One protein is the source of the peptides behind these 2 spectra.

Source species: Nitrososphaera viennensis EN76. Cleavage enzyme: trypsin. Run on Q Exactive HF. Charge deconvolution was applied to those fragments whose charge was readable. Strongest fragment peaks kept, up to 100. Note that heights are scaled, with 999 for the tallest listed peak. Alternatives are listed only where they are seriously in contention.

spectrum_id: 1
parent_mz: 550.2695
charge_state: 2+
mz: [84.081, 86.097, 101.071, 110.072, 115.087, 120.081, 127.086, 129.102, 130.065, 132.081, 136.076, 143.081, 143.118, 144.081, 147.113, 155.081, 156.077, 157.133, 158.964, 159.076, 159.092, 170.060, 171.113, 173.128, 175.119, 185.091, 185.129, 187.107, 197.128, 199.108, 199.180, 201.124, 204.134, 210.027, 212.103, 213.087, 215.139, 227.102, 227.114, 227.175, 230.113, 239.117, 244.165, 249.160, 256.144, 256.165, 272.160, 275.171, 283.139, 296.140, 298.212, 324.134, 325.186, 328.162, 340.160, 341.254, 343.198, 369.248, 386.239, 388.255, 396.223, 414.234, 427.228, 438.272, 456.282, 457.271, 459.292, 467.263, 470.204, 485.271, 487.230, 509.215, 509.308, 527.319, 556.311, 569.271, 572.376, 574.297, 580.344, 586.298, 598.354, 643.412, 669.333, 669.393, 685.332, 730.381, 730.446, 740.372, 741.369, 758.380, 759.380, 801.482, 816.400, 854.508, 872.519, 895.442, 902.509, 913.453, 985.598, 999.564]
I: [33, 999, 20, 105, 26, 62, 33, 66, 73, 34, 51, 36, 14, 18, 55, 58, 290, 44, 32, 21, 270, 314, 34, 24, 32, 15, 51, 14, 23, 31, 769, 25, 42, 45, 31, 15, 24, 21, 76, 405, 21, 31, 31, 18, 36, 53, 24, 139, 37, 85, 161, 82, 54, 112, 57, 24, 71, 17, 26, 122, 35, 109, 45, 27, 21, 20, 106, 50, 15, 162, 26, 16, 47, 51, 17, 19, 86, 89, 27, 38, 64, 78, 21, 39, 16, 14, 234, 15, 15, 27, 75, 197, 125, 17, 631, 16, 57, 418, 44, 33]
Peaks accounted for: 156.077 is y1+ +H | 227.114 is y2+ +A | 328.162 is y3+ +T | 427.228 is y4+ +V | 574.297 is y5+ +F | 759.380 is y7+ +GQ | 816.400 is y8+ +G | 913.453 is y9+ +P | 685.332 is y6-NH3+ | 741.369 is y7-H2O+ | 895.442 is y9-H2O+ | 509.215 is b5-NH3+ | 256.144 is a2+ | 212.103 is internal PGG | 272.160 is internal VTA | 340.160 is internal PGGQ | 487.230 is internal PGGQF | 586.298 is internal PGGQFV | 101.071 is imm Q | 110.072 is imm H | 120.081 is imm F | 159.092 is imm W
Matches:
1. WPGGQFVTAH, 99%

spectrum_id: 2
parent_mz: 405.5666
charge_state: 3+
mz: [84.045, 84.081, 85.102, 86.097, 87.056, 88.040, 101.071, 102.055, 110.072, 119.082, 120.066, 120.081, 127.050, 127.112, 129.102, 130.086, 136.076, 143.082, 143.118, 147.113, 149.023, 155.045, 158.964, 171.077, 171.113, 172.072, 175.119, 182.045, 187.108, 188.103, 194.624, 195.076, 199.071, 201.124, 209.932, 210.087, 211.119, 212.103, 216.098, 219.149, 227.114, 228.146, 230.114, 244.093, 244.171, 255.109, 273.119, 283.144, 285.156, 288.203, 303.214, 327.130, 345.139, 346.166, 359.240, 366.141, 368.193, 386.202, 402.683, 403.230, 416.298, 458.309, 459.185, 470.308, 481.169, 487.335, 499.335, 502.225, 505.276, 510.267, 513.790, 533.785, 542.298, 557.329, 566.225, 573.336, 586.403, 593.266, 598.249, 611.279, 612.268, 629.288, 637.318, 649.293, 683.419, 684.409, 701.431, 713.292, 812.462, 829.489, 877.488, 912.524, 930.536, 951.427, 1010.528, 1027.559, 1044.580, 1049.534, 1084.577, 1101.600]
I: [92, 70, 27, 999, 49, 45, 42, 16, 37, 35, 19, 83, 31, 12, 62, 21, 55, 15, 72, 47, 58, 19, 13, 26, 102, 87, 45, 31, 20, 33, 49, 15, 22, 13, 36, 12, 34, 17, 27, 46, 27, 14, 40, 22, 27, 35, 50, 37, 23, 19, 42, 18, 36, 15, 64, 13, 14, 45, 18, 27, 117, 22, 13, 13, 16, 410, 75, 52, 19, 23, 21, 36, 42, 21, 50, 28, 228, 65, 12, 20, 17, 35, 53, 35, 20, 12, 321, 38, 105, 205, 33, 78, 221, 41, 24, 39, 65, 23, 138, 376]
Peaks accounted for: 147.113 is y1+ +K | 303.214 is y2+ +R | 416.298 is y3+ +L | 487.335 is y4+ +A | 244.171 is y4++ | 586.403 is y5+ +V | 701.431 is y6+ +D | 829.489 is y7+ +Q | 930.536 is y8+ +T | 1044.580 is y9+ +N | 1101.600 is y10+ +G | 171.113 is b2+ +LG | 285.156 is b3+ +N | 386.202 is b4+ +T | 629.288 is b6+ +QD | 129.102 is y1-H2O+ | 130.086 is y1-NH3+ | 470.308 is y4-NH3+ | 683.419 is y6-H2O+ | 684.409 is y6-NH3+ | 812.462 is y7-NH3+ | 912.524 is y8-H2O+ | 1027.559 is y9-NH3+ | 513.790 is y9-H2O++ | 1084.577 is y10-NH3+ | 542.298 is y10-H2O++ | 368.193 is b4-H2O+ | 611.279 is b6-H2O+ | 612.268 is b6-NH3+ | 143.118 is a2+ | 172.072 is internal GN | 188.103 is internal NT-CO | 212.103 is internal TQ-H2O | 216.098 is internal NT | 230.114 is internal TQ | 244.093 is internal QD | 255.109 is internal GNT-H2O | 273.119 is internal GNT | 327.130 is internal TQD-H2O | 345.139 is internal TQD | 459.185 is internal NTQD | 84.045 is imm Q-NH3 | 84.081 is imm K-NH3 | 86.097 is imm L/I | 87.056 is imm N | 88.040 is imm D | 101.071 is imm Q
Matches:
1. LGNTQDVALRK, 99%

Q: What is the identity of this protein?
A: ABC uptake transporter, substrate-binding protein (NVIE_024150, A0A060HND3).

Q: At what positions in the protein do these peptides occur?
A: LGNTQDVALRK (165-175), WPGGQFVTAH (239-248).

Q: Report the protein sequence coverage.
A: They account for 21 of the protein's 364 residues (6%).